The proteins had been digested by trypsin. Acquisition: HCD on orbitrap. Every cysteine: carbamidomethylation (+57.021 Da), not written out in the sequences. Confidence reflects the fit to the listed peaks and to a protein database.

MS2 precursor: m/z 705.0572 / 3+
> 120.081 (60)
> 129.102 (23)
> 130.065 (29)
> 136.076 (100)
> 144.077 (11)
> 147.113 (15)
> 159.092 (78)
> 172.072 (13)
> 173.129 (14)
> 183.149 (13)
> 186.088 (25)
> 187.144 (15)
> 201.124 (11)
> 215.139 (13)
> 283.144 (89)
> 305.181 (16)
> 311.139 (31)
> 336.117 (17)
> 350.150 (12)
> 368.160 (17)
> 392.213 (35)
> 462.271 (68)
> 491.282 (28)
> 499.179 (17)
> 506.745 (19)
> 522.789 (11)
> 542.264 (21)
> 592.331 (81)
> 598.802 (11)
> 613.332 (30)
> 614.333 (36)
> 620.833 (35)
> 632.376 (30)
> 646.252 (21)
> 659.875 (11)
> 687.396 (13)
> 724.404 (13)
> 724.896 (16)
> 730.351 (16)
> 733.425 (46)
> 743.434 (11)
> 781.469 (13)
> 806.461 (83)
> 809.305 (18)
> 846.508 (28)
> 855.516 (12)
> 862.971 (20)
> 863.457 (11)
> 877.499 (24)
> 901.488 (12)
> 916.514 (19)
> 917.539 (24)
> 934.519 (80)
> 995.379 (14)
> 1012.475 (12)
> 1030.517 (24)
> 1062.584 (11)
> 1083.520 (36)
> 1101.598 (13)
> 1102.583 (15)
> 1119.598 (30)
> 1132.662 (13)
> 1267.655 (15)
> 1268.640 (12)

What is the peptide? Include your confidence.
SIAYHGTPQGALAITGIPAFK, probability 0.90

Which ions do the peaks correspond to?
120.081 immonium F, 129.102 y1-18, 136.076 immonium Y, 147.113 y1, 173.129 a2, 201.124 b2, 462.271 y4, 506.745 b10(2+), 542.264 b11(2+), 598.802 b12(2+), 632.376 y6, 730.351 b7, 733.425 y7, 846.508 y8, 901.488 b19-18(2+), 917.539 y9, 1012.475 b10, 1083.520 b11

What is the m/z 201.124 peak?
The ion b2 gives the peak at m/z 201.124; it corresponds to the first 2 residues (SI), charge 1+.